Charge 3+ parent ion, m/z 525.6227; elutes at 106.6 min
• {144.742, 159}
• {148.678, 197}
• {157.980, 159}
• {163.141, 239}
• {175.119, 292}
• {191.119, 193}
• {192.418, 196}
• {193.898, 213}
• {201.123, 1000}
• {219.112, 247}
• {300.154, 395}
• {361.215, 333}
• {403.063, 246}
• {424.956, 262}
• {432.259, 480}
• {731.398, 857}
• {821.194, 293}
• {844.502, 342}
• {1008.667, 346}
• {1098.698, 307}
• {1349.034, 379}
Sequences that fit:
1) DLAFANVLDALASVR, very likely
Modified residues: none
Precursor mass error: -0.1 ppm
Bonds covered: 6 of 14
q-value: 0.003
Species: Madurella mycetomatis
Neutral mass: 1573.846 Da
Annotation: 175.12 = y1+, 191.12 = int(AF-CO), 201.12 = a2+, 219.11 = int(AF), 300.15 = b3+, 361.22 = y3+, 432.26 = y4+, 731.40 = y7+, 844.50 = y8+

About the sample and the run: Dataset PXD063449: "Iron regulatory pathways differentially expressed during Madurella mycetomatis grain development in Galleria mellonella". Taxonomy: Madurella mycetomatis. Recorded for this sample: strain: MM55; material: mycelia; treatment: iron limitation; time: 7 days; medium: iron-deplete yeast nitrogen base with glucose and glutamine, pH 6.5; extract: SDS lysate, FASP tryptic digest. Protease used: trypsin. Instrument: Q Exactive, HCD.